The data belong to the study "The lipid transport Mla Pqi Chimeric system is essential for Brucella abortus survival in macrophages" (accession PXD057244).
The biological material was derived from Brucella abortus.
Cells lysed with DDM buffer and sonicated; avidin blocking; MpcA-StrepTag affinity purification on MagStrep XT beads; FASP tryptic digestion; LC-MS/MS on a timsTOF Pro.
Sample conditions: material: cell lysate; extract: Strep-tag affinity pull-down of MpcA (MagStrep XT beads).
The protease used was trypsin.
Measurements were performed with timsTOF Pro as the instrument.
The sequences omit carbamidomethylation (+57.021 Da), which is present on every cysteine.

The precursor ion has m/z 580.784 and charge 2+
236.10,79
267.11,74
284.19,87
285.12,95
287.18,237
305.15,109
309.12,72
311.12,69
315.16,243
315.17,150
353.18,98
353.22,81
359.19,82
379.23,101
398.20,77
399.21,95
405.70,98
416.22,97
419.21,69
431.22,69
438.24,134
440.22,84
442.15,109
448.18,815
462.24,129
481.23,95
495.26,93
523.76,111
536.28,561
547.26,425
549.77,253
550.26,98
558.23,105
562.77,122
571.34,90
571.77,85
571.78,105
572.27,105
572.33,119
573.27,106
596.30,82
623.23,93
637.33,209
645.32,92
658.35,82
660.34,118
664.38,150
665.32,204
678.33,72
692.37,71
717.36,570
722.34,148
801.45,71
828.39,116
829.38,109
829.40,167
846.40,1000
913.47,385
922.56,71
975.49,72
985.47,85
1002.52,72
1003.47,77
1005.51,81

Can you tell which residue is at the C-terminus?
That is tyrosine (Y).

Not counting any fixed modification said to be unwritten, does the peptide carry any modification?
No reportable modification.

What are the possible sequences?
GTGVEGLVHEY [99%]

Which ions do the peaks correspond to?
311.12 y2, 315.16 b4, 448.18 y3, 547.26 y4, 571.78 parent-H2O^2, 572.27 parent-NH3^2, 596.30 b7-H2O, 660.34 y5, 717.36 y6, 828.39 y7-H2O, 846.40 y7